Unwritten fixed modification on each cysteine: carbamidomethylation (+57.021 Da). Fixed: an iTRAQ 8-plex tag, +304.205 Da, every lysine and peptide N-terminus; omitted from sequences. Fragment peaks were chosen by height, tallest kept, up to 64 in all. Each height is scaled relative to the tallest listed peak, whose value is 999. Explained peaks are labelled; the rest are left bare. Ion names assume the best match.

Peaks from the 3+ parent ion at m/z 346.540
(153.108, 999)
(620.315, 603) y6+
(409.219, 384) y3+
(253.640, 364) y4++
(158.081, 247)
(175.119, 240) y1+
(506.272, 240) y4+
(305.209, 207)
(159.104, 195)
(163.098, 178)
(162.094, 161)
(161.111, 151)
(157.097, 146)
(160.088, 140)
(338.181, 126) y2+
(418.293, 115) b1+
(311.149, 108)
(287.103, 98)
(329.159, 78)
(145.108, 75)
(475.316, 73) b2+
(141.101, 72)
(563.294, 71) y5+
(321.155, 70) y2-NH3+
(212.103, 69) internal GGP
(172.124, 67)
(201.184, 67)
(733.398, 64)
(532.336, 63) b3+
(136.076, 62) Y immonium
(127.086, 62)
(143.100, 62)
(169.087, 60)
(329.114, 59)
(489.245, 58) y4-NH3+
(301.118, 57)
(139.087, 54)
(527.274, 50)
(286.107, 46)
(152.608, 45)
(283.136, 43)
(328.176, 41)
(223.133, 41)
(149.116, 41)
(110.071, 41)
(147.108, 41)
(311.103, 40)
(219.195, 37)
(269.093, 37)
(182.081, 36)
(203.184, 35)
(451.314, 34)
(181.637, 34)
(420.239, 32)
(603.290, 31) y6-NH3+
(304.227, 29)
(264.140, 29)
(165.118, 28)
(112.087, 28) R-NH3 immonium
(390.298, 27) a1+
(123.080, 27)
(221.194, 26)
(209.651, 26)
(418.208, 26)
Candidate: IGGPAYR
ID confidence: firm
Could also be: none found
Mods: only the fixed ones; Chemical formula: C40[13C]7H76N13[15N]O12; Share of listed intensity explained: 38%; Bond coverage: 6 of 6; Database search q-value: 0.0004; From protein: phosphoribosylformylglycinamidine synthase (PHATRDRAFT_17772, B7FQE5); Position in protein: 457-463; Protein's organism: Phaeodactylum tricornutum; Precursor neutral mass: 1036.598 Da; Order not fixed by the main ion series: none

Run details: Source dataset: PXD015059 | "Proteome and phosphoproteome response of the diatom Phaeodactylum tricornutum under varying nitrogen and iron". The sample was sourced from Phaeodactylum tricornutum. Conditions of this sample: material: cells. The sample was digested using trypsin. Data acquired on LTQ Orbitrap Velos.